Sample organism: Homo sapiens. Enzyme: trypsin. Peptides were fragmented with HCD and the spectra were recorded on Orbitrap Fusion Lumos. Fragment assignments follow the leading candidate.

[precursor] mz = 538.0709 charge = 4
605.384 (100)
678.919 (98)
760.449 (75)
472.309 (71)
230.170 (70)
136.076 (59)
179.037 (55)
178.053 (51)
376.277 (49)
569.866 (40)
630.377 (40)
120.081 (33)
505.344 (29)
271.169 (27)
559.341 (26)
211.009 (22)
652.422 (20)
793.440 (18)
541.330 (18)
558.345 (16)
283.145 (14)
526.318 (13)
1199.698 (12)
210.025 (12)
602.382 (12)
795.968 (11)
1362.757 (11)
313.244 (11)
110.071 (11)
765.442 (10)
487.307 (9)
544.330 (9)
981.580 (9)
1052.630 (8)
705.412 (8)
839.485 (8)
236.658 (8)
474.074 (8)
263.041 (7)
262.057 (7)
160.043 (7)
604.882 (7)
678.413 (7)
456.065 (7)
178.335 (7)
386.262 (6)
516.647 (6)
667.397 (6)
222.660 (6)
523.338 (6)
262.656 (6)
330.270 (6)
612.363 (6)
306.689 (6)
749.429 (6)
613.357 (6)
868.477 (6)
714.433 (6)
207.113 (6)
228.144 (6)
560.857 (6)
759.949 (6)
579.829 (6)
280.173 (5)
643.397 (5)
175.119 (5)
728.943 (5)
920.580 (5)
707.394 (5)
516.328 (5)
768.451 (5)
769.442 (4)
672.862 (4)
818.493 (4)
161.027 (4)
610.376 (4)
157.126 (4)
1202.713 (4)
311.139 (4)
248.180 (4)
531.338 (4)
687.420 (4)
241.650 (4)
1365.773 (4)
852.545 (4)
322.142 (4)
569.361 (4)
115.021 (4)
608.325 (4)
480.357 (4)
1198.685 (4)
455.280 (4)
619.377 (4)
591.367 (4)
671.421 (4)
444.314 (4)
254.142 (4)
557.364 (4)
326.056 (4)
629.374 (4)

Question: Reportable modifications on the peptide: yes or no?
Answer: Yes. Reportable: a TMT 6/10/11-plex tag on K2, a TMT 6/10/11-plex tag on K9 and a TMT 6/10/11-plex tag on K12.

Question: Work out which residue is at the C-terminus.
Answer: Lysine (K)

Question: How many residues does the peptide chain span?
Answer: Residue count: 12.

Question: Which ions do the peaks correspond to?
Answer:
y6++: 605.384
y7++: 678.919
y8++: 760.449
b2+: 472.309
whole tag: 230.170
immonium Y: 136.076
y1+: 376.277
y5++: 569.866
b4+: 630.377
immonium F: 120.081
y4++: 505.344
b3-H2O++: 271.169
b3+: 559.341
y3+: 652.422
b5+: 793.440
b3-H2O+: 541.330
int AEK[TMT6plex]: 558.345
int YF-CO: 283.145
a4+: 602.382
y9++: 795.968
a5+: 765.442
int EK[TMT6plex]: 487.307
int FAEK[TMT6plex]: 705.412
y10++: 839.485
b2++: 236.658
b4-H2O+: 612.363
b4-H2O++: 306.689
b9++: 749.429
b4-NH3+: 613.357
b2-NH3++: 228.144
y5-H2O++: 560.857
b3++: 280.173
int YF: 311.139
int SAY: 322.142
b2-NH3+: 455.280
a2+: 444.314

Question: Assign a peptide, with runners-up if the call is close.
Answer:
#1 NK[TMT6plex]SAYFAEK[TMT6plex]LYK[TMT6plex]	very strong

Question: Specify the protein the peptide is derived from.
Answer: Annexin A4 (ANXA4, P09525), residues 245 to 256.

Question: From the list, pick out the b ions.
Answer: b2, b3, b4, b5 and b9.

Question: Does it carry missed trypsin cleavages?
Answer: The number of missed sites is 2: after K2 and K9.